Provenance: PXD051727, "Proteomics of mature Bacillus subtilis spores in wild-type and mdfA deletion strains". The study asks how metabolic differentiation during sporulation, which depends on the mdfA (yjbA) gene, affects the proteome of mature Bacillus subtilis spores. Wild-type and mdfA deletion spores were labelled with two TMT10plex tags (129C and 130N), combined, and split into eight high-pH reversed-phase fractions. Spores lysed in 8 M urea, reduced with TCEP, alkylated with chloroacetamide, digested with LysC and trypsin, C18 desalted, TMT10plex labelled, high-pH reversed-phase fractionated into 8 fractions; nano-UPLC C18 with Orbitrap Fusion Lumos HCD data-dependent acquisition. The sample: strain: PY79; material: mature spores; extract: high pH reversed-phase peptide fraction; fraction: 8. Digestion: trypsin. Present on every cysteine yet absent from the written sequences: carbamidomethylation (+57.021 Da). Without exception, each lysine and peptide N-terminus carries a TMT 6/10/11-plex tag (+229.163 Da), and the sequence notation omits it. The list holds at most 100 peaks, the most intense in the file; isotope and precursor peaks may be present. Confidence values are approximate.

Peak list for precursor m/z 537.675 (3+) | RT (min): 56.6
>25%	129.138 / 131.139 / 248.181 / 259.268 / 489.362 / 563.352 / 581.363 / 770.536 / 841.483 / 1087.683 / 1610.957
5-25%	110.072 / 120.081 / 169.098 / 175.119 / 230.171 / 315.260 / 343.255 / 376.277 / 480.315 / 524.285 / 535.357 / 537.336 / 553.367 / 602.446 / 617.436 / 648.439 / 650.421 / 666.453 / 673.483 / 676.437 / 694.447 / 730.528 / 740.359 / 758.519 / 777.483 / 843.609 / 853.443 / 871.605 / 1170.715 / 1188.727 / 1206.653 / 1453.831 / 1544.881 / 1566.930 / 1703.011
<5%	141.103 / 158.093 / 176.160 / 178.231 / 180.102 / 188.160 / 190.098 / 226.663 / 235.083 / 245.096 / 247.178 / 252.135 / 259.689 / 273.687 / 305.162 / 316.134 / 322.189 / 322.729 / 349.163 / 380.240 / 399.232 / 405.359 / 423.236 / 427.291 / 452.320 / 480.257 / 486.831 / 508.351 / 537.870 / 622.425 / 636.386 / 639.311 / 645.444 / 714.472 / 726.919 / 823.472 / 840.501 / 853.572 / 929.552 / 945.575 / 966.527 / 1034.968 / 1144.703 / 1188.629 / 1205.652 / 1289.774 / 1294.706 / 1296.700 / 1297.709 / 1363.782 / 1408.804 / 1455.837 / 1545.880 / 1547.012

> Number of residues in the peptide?
Length: 10 residues.

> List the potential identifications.
IHTLM(+15.99)PAIIK (confident)

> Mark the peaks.
376.277,y1
489.362,y2
602.446,y3
673.483,y4
770.536,y5
343.255,b1
480.315,b2
581.363,b3
694.447,b4
841.483,b5
853.572,y6-CH4SO
563.352,b3-H2O
676.437,b4-H2O
777.483,b5-CH4SO
823.472,b5-H2O
945.575,b7-CH4SO
315.260,a1
452.320,a2
553.367,a3
666.453,a4
316.134,int. M(+15.99)PA
110.072,imm H
230.171,intact tag
129.138,tag reporter
131.139,tag reporter

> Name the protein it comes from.
GTPase Der (der, P50743), residues 336 to 345.